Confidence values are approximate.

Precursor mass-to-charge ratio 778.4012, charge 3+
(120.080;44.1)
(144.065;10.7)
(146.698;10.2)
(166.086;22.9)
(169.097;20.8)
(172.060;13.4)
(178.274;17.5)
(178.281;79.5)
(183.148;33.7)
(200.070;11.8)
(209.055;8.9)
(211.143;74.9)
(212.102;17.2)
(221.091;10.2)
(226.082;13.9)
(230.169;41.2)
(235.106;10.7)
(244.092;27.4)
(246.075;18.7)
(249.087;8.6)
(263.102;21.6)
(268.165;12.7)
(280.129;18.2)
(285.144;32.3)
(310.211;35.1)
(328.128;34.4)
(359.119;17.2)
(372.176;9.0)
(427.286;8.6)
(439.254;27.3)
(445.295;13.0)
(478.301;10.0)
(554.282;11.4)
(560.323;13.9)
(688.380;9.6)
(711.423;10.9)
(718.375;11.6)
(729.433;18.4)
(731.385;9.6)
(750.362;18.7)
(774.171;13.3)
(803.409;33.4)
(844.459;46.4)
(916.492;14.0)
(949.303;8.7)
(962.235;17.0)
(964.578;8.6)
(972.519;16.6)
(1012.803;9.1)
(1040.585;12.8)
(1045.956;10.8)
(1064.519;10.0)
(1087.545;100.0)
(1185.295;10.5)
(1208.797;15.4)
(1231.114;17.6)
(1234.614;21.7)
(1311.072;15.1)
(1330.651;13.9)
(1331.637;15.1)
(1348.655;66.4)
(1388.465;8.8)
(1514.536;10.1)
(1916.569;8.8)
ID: (+229.16)-ALSK(+100.02)DQDFNPAVPLVENF - 0.90
Calculated mass: 2332.1790 Da
Error: +1.2 ppm
Explained intensity: 44%
Backbone bonds with an ion: 9 of 17
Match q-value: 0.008
Termini: one end was not made by the enzyme
Order not shown by the fragments: A1-K4, P10-V12, P13-E16
Labelled peaks:
b7 1087.545
b9 1348.655
b5 844.459
imm. F 120.080
tag ion 230.169
internal-VPL 310.211
internal-PLVE 439.254
y1 166.086
b8 1234.614
y2-NH3 263.102
b11-NH3(2+) 750.362
b4 729.433
y2 280.129
internal-DQD 359.119
b6 972.519
b9-NH3 1331.637
b9-H2O 1330.651
internal-PAV 268.165
y6 718.375
b4-H2O 711.423
internal-PAVPL 478.301

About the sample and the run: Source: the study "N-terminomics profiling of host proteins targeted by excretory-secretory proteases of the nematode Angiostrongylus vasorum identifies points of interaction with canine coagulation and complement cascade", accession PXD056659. The study covers Canis lupus familiaris and Angiostrongylus vasorum. Recorded for this sample: material: serum; health: healthy; tmt channels: Angiostrongylus vasorum ESP-treated and PBS control, 5 dogs each; extract: post-polymer N-terminal peptides (TAILS). The enzyme used for digestion was trypsin. MS instrument: Orbitrap Fusion Lumos | fragmentation: HCD.